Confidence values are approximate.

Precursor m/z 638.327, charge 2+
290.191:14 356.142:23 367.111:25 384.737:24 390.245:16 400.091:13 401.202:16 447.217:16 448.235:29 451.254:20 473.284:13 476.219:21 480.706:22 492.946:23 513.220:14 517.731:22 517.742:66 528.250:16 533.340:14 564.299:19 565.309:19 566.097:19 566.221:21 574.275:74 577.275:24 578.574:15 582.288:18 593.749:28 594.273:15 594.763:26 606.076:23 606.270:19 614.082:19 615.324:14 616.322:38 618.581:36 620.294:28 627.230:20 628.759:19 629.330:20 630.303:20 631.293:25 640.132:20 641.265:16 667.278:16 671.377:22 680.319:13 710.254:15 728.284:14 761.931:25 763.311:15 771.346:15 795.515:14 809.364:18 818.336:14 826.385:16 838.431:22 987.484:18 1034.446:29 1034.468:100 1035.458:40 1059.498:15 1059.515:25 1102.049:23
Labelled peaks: 451.254 b_4-NH3; 517.731 y_10++; 564.299 y_6; 574.275 y_11++; 629.330 prec-H2O++; 1034.468 y_10
ID: KLPEEDSSTAKA (90%)
PTMs: none
Formula: C53H90N14O22
Matched intensity: 17%
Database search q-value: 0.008
Organism: Mus musculus
Measured neutral mass: 1274.639 Da
Order not fixed by the main ion series: P3-D6, S7-A12

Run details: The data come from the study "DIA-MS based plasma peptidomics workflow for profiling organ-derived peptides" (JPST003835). Sample from Mus musculus. Sample conditions: material: liver; extract: endogenous peptide extract. Digestion protocol: none (no protease). Instrument used: timsTOF HT.